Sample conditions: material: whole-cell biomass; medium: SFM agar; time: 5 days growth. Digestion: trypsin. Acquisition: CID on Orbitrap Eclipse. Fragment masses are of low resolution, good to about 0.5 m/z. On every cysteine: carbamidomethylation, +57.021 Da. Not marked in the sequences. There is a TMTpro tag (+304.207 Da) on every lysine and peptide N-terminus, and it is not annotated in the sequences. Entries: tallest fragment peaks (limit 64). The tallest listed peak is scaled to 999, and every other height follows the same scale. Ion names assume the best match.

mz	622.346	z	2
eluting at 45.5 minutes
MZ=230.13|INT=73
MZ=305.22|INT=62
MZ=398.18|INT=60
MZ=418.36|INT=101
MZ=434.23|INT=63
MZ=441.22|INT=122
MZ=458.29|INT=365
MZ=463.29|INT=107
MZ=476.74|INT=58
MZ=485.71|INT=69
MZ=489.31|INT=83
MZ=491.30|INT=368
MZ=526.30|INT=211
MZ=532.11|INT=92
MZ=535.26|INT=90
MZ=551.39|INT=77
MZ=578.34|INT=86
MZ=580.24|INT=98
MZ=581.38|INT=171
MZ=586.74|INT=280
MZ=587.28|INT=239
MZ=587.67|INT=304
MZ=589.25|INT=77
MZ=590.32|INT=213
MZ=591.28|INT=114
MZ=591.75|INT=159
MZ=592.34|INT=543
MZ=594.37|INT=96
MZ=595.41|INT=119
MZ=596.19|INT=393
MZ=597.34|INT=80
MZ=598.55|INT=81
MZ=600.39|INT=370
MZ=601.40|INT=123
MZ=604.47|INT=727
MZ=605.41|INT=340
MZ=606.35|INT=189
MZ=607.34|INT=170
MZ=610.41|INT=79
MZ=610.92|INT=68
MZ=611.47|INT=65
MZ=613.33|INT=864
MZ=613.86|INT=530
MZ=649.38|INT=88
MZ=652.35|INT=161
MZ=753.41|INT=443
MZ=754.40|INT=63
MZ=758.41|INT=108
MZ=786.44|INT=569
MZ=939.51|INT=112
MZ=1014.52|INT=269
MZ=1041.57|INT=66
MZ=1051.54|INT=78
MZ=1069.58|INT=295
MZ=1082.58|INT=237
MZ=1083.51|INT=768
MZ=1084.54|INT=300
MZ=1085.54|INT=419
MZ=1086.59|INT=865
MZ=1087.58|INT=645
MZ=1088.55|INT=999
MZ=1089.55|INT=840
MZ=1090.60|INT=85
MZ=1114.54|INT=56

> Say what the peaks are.
m/z 458.29: y4
m/z 230.13: y4²⁺
m/z 595.41: y5 +H
m/z 652.35: y6 +G
m/z 753.41: y7 +T
m/z 491.30: b1 +W
m/z 592.34: b2 +T
m/z 649.38: b3 +G
m/z 786.44: b4 +H
m/z 485.71: b6²⁺ +PS
m/z 1069.58: b7 +V
m/z 535.26: b7²⁺
m/z 441.22: y4-NH3
m/z 578.34: y5-NH3
m/z 1051.54: b7-H2O
m/z 463.29: a1
m/z 758.41: a4
m/z 1041.57: a7
m/z 613.33: parent-H2O²⁺
m/z 754.40: y7 isotope

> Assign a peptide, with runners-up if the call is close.
WTGHPSVR
How sure: near certain, 99%

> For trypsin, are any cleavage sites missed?
There are none.